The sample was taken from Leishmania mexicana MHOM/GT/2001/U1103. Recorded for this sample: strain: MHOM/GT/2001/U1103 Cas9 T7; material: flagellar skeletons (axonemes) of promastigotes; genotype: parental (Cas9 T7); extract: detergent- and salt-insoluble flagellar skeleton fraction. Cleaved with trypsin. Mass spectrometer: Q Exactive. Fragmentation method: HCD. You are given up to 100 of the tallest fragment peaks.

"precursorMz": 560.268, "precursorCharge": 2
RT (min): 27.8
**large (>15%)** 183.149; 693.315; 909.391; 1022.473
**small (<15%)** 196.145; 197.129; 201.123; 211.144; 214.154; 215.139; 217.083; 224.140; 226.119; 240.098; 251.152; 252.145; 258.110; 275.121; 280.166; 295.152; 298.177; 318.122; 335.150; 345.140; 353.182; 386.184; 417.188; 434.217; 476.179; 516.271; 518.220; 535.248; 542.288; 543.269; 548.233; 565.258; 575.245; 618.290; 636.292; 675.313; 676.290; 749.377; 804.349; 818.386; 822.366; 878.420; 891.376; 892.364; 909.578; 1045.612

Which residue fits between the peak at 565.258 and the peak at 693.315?
The spacing comes out at 128.057. That corresponds to glutamine (Q), residue mass 128.059.

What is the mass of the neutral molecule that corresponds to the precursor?
From (m/z − 1.00728) × 2 we get 1118.521 Da.

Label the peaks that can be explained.
  335.150 y(2)
  434.217 y(3)
  565.258 y(4)
  693.315 y(5)
  822.366 y(6)
  909.391 y(7)
  1022.473 y(8)
  211.144 b(2)
  298.177 b(3)
  318.122 y(2)-NH3
  417.188 y(3)-NH3
  548.233 y(4)-NH3
  676.290 y(5)-NH3
  804.349 y(6)-H2O
  891.376 y(7)-H2O
  892.364 y(7)-NH3
  280.166 b(3)-H2O
  183.149 a(2)
  201.123 int(IS)
  217.083 int(SE)
  240.098 int(EQ-H2O)
  258.110 int(EQ)
  345.140 int(SEQ)
  476.179 int(SEQM)

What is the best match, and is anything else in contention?
PISEQMVC(+57.02)R (99%)

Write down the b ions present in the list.
b2 and b3.